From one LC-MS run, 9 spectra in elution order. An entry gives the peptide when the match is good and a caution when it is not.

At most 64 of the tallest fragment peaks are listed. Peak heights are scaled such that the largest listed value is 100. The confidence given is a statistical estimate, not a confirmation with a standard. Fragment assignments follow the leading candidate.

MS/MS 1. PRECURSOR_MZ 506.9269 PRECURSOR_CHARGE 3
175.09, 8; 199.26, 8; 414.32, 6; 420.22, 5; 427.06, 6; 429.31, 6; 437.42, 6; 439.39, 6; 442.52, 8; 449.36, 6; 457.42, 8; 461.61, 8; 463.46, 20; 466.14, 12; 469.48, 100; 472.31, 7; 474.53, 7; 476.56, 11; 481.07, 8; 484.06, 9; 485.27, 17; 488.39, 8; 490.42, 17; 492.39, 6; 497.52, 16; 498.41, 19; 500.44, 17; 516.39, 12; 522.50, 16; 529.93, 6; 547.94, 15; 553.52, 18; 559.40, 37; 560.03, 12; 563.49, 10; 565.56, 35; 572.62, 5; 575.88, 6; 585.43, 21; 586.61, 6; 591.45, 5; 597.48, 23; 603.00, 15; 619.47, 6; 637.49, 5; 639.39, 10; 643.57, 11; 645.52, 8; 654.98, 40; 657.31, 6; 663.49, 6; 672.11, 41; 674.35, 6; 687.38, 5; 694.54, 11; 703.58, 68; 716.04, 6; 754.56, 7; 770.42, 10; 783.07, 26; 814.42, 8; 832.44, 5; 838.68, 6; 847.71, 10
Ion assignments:
m/z 449.36: b9++
m/z 461.61: y8++
m/z 469.48: y13+++
m/z 490.42: y9++
m/z 547.94: y10++
m/z 597.48: y11++ or b6
m/z 643.57: b12++
m/z 654.98: y12++
m/z 703.58: y13++
Top hit: IPDVDGSGRPPH[Carbamidomethyl]SK, probability 0.35; alternatively IPDVD[Carbamidomethyl]GSGRPPHSK, probability 0.20
The peaks do not settle the modification site.

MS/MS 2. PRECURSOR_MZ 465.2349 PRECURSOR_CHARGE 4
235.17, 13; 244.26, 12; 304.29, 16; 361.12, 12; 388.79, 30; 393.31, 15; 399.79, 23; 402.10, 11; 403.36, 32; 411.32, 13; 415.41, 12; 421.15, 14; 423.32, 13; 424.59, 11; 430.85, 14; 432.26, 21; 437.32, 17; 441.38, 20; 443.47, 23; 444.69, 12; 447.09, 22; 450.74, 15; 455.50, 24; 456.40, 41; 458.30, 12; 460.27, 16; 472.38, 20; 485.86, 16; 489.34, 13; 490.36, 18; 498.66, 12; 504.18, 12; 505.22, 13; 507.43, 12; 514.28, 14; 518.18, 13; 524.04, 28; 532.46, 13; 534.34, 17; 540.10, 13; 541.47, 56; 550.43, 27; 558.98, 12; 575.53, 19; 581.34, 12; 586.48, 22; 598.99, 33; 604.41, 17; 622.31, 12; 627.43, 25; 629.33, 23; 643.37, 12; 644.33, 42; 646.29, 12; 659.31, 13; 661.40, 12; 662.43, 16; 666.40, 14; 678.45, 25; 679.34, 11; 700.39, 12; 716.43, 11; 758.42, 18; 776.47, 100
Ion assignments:
m/z 304.29: b2
m/z 403.36: b3
m/z 437.32: y3
m/z 472.38: b4-H2O
m/z 485.86: y9++ or y14+++
m/z 490.36: b4
m/z 534.34: y4-NH3
m/z 541.47: b10++
m/z 550.43: y10++
m/z 598.99: y11++
m/z 604.41: b5
m/z 622.31: y5
m/z 627.43: y12++
m/z 643.37: b6-H2O
m/z 661.40: b6
m/z 662.43: y6-NH3
m/z 758.42: b7
m/z 776.47: y7
Top hit: RFVSNGPEGHPGANYVR with an M+1 precursor, probability 0.99
Calculated monoisotopic mass: 1855.9078 Da; Cleavages seen: 9 of 16; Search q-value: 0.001; Order not fixed by the main ion series: R1-F2, E8-H10, P11-G12, A13-N14, Y15-R17

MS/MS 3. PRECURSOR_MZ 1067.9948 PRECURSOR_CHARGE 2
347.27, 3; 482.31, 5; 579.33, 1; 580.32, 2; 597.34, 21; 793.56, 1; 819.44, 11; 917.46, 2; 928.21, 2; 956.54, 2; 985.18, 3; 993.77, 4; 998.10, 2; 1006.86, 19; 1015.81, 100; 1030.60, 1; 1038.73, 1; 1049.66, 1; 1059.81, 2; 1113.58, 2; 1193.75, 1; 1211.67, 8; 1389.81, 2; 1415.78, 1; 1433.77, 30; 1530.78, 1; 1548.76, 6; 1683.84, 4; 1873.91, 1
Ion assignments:
m/z 347.27: y3
m/z 482.31: b4
m/z 579.33: b5-H2O
m/z 580.32: b5-NH3
m/z 597.34: b5
m/z 793.56: b7
m/z 819.44: y8
m/z 917.46: y9-NH3
m/z 956.54: b8
m/z 1059.81: parent-NH3++
Top hit: RPLDDPVYGM[Carbamidomethyl]DAATNDATR, probability 0.30; alternatively RPLDDPVYGMD[Carbamidomethyl]AATNDATR, probability 0.10
The peaks do not settle the modification site.

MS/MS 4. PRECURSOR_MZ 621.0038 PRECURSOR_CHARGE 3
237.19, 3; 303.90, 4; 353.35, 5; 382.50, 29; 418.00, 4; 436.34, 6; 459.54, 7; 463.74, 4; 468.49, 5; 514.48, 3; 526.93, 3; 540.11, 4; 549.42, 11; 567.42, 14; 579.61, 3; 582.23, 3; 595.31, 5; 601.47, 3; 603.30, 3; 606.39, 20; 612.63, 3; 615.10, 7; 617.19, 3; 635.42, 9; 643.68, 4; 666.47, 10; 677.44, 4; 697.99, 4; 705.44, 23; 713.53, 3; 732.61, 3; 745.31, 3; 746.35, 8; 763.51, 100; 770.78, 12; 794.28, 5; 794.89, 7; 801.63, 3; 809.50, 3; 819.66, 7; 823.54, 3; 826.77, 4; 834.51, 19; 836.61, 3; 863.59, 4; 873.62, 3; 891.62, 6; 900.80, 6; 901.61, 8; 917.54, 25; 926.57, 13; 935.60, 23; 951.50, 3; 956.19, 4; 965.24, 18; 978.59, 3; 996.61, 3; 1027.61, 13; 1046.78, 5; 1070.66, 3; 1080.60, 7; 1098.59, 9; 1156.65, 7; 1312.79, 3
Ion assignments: -
Top hit: no confident match

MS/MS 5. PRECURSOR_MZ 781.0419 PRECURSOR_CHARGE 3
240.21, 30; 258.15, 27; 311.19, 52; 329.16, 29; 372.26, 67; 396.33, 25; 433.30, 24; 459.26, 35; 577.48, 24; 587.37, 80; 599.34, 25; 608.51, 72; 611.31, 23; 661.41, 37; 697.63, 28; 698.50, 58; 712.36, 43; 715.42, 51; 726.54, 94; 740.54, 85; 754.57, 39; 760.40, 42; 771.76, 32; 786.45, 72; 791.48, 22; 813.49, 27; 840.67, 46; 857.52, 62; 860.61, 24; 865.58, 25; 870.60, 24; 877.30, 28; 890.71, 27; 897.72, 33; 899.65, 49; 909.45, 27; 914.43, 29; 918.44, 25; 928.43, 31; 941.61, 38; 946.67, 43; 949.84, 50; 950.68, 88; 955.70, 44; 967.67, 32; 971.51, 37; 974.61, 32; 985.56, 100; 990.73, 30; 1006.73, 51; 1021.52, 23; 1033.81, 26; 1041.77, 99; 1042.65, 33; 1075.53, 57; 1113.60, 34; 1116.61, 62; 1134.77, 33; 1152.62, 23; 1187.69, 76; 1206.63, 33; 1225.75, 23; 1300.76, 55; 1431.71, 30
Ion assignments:
m/z 258.15: b2
m/z 311.19: b3-H2O
m/z 329.16: b3
m/z 372.26: y4
m/z 459.26: y5
m/z 577.48: b11++
m/z 587.37: y7
m/z 715.42: y8 or b7
m/z 786.45: y9
m/z 813.49: y18++ or b17++
m/z 857.52: y10
m/z 877.30: b18++
m/z 890.71: y20-H2O++
m/z 899.65: y20++
m/z 909.45: b9
m/z 928.43: y11
m/z 941.61: b20++
m/z 949.84: y21++
m/z 985.56: y12
m/z 1006.73: y22++
m/z 1033.81: b22++
m/z 1116.61: y13
m/z 1187.69: y14
m/z 1300.76: y15
m/z 1431.71: y16
Top hit: EQAITGN[Deamidated]GHMLAMGAAAQGASPGAK with an M+1 precursor, probability 0.90
Calculated monoisotopic mass: 2339.0998 Da; Cleavages seen: 16 of 24; Order not fixed by the main ion series: E1-Q2, G6-H9, A17-Q18, G19-A20, G23-K25

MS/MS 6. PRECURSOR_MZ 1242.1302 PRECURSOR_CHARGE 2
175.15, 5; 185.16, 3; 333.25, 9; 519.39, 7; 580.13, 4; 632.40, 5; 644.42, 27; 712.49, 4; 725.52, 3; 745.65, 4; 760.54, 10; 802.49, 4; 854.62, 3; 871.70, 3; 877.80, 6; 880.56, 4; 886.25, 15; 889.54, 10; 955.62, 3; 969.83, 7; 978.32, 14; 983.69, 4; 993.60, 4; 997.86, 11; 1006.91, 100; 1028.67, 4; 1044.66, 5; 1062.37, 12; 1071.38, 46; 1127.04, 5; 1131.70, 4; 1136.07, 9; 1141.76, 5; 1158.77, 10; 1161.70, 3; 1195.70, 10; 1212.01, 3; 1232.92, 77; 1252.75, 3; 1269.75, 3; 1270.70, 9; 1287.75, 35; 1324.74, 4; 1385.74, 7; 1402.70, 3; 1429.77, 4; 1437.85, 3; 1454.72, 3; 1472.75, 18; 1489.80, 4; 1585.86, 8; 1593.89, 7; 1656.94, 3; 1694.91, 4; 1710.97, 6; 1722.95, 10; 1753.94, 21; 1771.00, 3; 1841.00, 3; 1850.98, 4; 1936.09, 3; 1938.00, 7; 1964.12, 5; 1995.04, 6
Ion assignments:
m/z 175.15: y1
m/z 185.16: a2
m/z 333.25: y3
m/z 519.39: y5
m/z 632.40: y6
m/z 644.42: y11++
m/z 712.49: b7
m/z 745.65: y13++
m/z 760.54: y7
m/z 880.56: b9
m/z 886.25: y16++
m/z 889.54: y8
m/z 978.32: y18++
m/z 993.60: b10
m/z 997.86: y19-H2O++
m/z 1006.91: y19++
m/z 1028.67: y9-NH3
m/z 1062.37: y20-H2O++
m/z 1071.38: y20++
m/z 1141.76: y10-NH3
m/z 1158.77: y10
m/z 1195.70: b12
m/z 1232.92: parent-H2O++
m/z 1269.75: y11-H2O
m/z 1270.70: y11-NH3
m/z 1287.75: y11
m/z 1324.74: b13
m/z 1385.74: y12-NH3
m/z 1402.70: y12
m/z 1437.85: b14
m/z 1472.75: y13-NH3
m/z 1489.80: y13
m/z 1585.86: y14-NH3
m/z 1593.89: b15
m/z 1656.94: y15-NH3
m/z 1694.91: a16
m/z 1722.95: b16
m/z 1753.94: y16-NH3
m/z 1771.00: y16
m/z 1841.00: y17-NH3
m/z 1850.98: b17
m/z 1936.09: a18
m/z 1938.00: y18-NH3
m/z 1964.12: b18
m/z 1995.04: y19-NH3
Top hit: VIEEGPSPALSDELREQIGESAR with an M+1 precursor, probability 0.99
Calculated monoisotopic mass: 2481.2347 Da; Cleavages seen: 16 of 22; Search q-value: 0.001; Order not fixed by the main ion series: V1-E3, P6-S7, P8-A9, G19-E20, S21-A22

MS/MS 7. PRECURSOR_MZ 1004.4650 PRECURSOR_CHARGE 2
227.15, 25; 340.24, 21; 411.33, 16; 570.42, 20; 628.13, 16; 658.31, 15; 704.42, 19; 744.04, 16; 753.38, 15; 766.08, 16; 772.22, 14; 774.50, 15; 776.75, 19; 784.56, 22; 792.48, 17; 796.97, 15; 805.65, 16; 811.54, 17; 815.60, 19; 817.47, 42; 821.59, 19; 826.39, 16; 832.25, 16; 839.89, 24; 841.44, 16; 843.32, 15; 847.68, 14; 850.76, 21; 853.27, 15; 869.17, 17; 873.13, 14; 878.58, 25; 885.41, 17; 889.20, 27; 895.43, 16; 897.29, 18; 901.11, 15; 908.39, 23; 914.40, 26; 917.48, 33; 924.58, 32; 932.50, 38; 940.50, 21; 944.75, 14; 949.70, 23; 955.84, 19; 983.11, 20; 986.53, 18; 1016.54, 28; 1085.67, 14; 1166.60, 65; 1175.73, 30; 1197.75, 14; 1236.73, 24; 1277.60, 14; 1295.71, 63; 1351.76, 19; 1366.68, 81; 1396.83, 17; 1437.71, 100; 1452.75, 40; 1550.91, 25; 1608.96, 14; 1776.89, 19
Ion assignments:
m/z 570.42: b5
m/z 704.42: y6
m/z 817.47: y7
m/z 841.44: b8
m/z 889.20: y16++
m/z 914.40: y8-H2O
m/z 932.50: y8
m/z 986.53: b9-H2O or y9-NH3
m/z 1166.60: y10
m/z 1277.60: y11-H2O
m/z 1295.71: y11
m/z 1366.68: y12
m/z 1437.71: y13
m/z 1550.91: y14
m/z 1776.89: y16
Top hit: TEPEIAAEYADLADDDLR with an M+1 precursor, probability 0.99
Calculated monoisotopic mass: 2005.9116 Da; Cleavages seen: 9 of 17; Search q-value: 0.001; Order not fixed by the main ion series: T1-E2, P3-E4, Y9-A10, A13-R18

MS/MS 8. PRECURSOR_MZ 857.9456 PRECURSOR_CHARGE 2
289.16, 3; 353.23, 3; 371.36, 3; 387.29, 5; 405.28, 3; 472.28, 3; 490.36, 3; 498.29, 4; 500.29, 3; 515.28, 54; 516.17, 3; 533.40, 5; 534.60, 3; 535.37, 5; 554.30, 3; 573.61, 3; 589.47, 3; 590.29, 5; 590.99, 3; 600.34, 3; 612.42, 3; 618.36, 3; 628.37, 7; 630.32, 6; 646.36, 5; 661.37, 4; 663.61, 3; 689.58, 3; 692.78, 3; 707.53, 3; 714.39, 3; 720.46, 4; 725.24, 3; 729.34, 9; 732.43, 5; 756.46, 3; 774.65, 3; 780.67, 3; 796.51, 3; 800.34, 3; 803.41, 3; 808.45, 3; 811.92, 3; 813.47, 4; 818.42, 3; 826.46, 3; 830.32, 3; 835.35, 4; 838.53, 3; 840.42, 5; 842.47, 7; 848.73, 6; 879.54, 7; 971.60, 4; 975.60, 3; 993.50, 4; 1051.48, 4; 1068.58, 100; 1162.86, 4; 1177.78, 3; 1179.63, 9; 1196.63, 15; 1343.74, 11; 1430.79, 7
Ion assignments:
m/z 289.16: y2
m/z 353.23: b4-H2O
m/z 371.36: b4
m/z 490.36: a5
m/z 498.29: y4-NH3
m/z 500.29: b5-H2O
m/z 515.28: y4
m/z 516.17: y4 13C
m/z 618.36: a6
m/z 628.37: b6-H2O
m/z 630.32: y5
m/z 646.36: b6
m/z 729.34: y6
m/z 842.47: y7
m/z 971.60: y8
m/z 1051.48: y9-NH3
m/z 1068.58: y9
m/z 1179.63: y10-NH3
m/z 1196.63: y10
m/z 1343.74: y11
m/z 1430.79: y12
Top hit: LGLSFQPEIVDPENR with an M+1 precursor, probability 0.99
Calculated monoisotopic mass: 1712.8733 Da; Cleavages seen: 10 of 14; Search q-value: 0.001; Order not fixed by the main ion series: L1-L3, P12-E13, N14-R15

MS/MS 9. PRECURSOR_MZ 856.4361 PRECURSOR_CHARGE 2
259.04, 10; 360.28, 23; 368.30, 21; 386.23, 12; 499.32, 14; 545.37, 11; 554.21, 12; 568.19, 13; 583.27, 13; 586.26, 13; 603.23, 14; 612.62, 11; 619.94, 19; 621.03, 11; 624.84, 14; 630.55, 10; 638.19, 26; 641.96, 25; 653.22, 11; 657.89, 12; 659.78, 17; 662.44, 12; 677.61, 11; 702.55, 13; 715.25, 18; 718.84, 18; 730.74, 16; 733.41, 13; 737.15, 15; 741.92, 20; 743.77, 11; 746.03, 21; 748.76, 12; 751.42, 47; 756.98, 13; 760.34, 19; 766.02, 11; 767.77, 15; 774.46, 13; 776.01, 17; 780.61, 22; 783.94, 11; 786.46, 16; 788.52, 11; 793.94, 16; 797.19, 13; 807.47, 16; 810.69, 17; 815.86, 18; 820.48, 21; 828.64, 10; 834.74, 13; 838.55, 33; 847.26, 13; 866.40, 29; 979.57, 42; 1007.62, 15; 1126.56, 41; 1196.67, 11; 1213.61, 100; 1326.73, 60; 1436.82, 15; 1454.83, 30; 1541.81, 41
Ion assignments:
m/z 360.28: y3
m/z 368.30: b3-H2O
m/z 386.23: b3
m/z 499.32: b4
m/z 586.26: b5
m/z 638.19: y5
m/z 733.41: b6
m/z 751.42: y6
m/z 866.40: y7
m/z 979.57: y8
m/z 1126.56: y9
m/z 1213.61: y10
m/z 1326.73: y11
m/z 1454.83: y12
m/z 1541.81: y13
Top hit: [Carbamidomethyl]-ISQLSFLDLYDQGR, probability 0.80

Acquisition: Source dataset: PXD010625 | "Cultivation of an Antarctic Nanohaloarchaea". Cell pellet bead-beaten in RIPA buffer; proteins separated on 3-8% Tris-acetate gel, silver-stained, sliced by size range, reduced, alkylated, trypsin-digested in gel; nanoLC-MS/MS on Orbitrap Fusion Lumos. Sample details: run type: fraction series; organism: Candidatus Nanohaloarchaeum antarcticus with Halorubrum lacusprofundi (enrichment co-culture); material: cells (whole cell protein extract); extract: SDS-PAGE gel slice, in-gel trypsin digest; fraction: gel slice 95-175 kDa. The protease here was trypsin. Instrument used: Orbitrap Fusion Lumos. MS2 resolution: low (0.5 m/z tolerance).